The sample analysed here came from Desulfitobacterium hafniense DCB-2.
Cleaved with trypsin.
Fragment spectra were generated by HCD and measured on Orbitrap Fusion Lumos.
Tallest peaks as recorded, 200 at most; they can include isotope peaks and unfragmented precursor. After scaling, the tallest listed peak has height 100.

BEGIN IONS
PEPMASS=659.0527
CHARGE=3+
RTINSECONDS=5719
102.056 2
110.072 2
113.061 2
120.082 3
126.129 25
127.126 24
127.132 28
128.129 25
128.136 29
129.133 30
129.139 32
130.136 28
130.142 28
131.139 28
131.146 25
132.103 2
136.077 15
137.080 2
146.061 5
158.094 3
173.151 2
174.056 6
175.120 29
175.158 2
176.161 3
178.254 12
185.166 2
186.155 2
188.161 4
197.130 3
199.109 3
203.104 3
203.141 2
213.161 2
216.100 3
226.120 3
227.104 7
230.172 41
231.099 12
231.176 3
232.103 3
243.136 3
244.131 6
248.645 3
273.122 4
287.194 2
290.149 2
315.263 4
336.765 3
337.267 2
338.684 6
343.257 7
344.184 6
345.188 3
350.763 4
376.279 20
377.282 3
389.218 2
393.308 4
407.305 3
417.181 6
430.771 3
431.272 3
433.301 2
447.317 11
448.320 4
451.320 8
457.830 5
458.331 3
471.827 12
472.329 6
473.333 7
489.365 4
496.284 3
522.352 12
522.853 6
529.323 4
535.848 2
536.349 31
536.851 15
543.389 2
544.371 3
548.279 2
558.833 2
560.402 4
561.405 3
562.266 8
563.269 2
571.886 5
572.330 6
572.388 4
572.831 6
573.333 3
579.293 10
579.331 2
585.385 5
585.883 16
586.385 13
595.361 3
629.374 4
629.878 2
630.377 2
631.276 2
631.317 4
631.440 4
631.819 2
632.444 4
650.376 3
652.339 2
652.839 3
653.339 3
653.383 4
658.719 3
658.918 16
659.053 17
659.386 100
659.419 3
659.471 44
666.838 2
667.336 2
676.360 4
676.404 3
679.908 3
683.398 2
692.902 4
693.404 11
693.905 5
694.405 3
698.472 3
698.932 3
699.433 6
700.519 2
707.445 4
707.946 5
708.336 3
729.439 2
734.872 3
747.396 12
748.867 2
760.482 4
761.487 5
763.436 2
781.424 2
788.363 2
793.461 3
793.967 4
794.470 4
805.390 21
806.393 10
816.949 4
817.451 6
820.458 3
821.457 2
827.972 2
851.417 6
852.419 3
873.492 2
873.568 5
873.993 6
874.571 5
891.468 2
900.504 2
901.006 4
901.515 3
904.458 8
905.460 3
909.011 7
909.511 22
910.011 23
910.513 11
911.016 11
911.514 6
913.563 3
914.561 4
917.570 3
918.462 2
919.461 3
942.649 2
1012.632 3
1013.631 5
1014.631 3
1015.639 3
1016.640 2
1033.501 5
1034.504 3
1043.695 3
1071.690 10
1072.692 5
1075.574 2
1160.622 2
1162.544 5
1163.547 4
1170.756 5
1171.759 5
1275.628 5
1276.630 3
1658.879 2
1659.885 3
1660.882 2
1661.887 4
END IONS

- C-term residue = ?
  Arginine [R].

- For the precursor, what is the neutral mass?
  (m/z − 1.00728) × 3 = 1974.136 Da.

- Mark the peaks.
  175.12 (y(1)) | 290.15 (y(2)) | 389.22 (y(3)) | 579.29 (y(4)) | 708.34 (y(5)) | 805.39 (y(6)) | 904.46 (y(7)) | 1033.50 (y(8)) | 1162.54 (y(9)) | 1275.63 (y(10)) | 816.95 (y(11)(2+)) | 343.26 (b(1)) | 700.52 (b(2)) | 350.76 (b(2)(2+)) | 407.31 (b(3)(2+)) | 942.65 (b(4)) | 471.83 (b(4)(2+)) | 1071.69 (b(5)) | 536.35 (b(5)(2+)) | 1170.76 (b(6)) | 585.88 (b(6)(2+)) | 698.93 (b(8)(2+)) | 793.97 (b(9)(2+)) | 158.09 (y(1)-NH3) | 273.12 (y(2)-NH3) | 562.27 (y(4)-NH3) | 788.36 (y(6)-NH3) | 315.26 (a(1)) | 1043.70 (a(5)) | 653.38 (precursor-NH3(3+)) | 659.05 (precursor(3+)) | 417.18 (internal-PEW[+3.9949]) | 631.28 (internal-PEW[+3.9949]VD) | 729.44 (internal-K[+229.1629]LEE) | 102.06 (imm. E) | 230.17 (tag ion) | 126.13 (reporter) | 127.13 (reporter) | 127.13 (reporter) | 128.13 (reporter) | 128.14 (reporter) | 129.13 (reporter) | 129.14 (reporter) | 130.14 (reporter) | 130.14 (reporter) | 131.14 (reporter) | 131.15 (reporter) | 231.18 (tag ion+i) | 472.33 (b(4)(2+)+i) | 536.85 (b(5)(2+)+i) | 563.27 (y(4)-NH3+i) | 586.39 (b(6)(2+)+i) | 699.43 (b(8)(2+)+i) | 794.47 (b(9)(2+)+i) | 806.39 (y(6)+i) | 817.45 (y(11)(2+)+i) | 905.46 (y(7)+i) | 1034.50 (y(8)+i) | 1072.69 (b(5)+i) | 1163.55 (y(9)+i) | 1171.76 (b(6)+i) | 1276.63 (y(10)+i)

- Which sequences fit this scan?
  [+229.1629]-LK[+229.1629]LEEVPEW[+3.9949]VDR 90%